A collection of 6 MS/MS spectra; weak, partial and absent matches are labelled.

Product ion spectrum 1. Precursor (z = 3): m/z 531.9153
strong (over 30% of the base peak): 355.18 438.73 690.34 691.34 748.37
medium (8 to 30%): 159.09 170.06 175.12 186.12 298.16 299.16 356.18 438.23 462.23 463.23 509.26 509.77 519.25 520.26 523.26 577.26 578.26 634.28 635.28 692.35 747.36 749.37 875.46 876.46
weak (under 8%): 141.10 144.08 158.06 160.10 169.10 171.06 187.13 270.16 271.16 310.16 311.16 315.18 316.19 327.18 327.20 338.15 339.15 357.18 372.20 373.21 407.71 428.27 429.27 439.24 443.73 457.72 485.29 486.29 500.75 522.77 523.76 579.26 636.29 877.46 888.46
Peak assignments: 355.18 [y6-H3PO4^2], 462.23 [y8-H3PO4^2], 691.34 [y12-H3PO4^2], 315.18 [a3]
Rank 1: LDNQTLTIENS(+79.97)HK with an M+1 precursor
Certainty: unlikely, 25%
Other contenders: LDN(+0.98)QTLT(+79.97)IENSHK, unlikely, 25%; LDNQ(+0.98)TLTIENS(+79.97)HK, unlikely, 15%; LDN(+0.98)QTLTIENS(+79.97)HK, unlikely, 10%
Observed mass: 1592.724 Da (M+1 peak)

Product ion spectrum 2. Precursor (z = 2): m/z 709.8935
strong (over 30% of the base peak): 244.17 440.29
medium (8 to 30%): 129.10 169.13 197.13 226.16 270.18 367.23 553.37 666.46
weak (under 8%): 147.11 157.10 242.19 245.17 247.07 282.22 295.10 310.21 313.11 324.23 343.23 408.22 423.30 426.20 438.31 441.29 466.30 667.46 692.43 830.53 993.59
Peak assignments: nothing assigned
Rank 1: unidentified
Observed mass: 1417.772 Da

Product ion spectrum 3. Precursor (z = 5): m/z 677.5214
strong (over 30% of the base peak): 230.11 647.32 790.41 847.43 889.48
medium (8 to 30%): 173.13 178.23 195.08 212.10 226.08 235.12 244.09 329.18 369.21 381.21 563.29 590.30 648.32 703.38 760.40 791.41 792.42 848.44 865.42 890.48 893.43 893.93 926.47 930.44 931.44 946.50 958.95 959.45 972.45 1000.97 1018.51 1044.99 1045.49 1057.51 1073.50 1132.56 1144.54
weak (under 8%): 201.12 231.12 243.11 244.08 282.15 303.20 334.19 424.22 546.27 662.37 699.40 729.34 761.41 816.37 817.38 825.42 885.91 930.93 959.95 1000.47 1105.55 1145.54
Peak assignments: nothing assigned
Rank 1: unknown
Observed mass: 3382.571 Da

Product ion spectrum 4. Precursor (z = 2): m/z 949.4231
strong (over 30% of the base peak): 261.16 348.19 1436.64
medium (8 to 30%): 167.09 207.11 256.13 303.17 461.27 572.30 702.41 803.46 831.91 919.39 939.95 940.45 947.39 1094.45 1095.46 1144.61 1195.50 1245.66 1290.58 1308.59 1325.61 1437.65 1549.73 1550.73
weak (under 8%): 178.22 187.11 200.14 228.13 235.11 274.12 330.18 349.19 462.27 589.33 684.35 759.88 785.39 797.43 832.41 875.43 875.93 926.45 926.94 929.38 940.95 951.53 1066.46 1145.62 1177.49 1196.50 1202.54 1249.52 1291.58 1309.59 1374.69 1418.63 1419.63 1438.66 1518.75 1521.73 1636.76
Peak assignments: 261.16 [y2 +NK], 348.19 [y3 +S], 461.27 [y4 +L], 1066.46 [y9], 832.41 [b6], 1195.50 [b9 +YSI], 1308.59 [b10 +L], 330.18 [y3-H2O], 572.30 [y5-H2O], 1636.76 [y13-H2O], 1177.49 [b9-H2O], 1290.58 [b10-H2O], 940.45 [precursor-H2O^2], 462.27 [y4 M+1], 1196.50 [b9 M+1], 1309.59 [b10 M+1]
Rank 1: N(+0.98)KEY(+79.97)SEYSILELSNK
Certainty: likely, 70%
Other contenders: N(+0.98)KEYSEY(+79.97)SILELSNK, unlikely, 15%; N(+0.98)KEYS(+79.97)EYSILELSNK, unlikely, 5%
Observed mass: 1896.832 Da

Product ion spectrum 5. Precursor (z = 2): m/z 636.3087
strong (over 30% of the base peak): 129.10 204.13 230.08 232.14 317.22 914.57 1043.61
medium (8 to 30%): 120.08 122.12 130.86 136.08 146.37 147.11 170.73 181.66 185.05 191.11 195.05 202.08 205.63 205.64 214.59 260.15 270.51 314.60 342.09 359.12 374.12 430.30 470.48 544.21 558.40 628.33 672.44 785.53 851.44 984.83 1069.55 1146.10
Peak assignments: 147.11 [y1 +K], 260.15 [y2 +I], 129.10 [y1-H2O], 230.08 [b2-H3PO4], 430.30 [b4-H3PO4], 558.40 [b5-H3PO4], 672.44 [b6-H3PO4], 785.53 [b7-H3PO4], 914.57 [b8-H3PO4]
Rank 1: S(+79.97)C(+57.02)ISKNIEIK
Certainty: possible, 55%
Other contenders: SC(+57.02)IS(+79.97)KNIEIK, possible, 40%
Observed mass: 1270.603 Da

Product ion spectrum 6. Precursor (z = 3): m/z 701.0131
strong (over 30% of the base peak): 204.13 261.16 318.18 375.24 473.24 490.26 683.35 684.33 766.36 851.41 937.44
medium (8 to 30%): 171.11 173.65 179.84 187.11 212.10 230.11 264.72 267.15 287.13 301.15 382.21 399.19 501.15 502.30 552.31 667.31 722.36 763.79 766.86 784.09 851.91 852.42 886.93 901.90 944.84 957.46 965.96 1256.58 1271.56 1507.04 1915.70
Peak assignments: nothing assigned
Rank 1: unassigned
Observed mass: 2100.017 Da

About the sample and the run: The material is from Plasmodium berghei anka. Fragment tolerance: 0.5 m/z.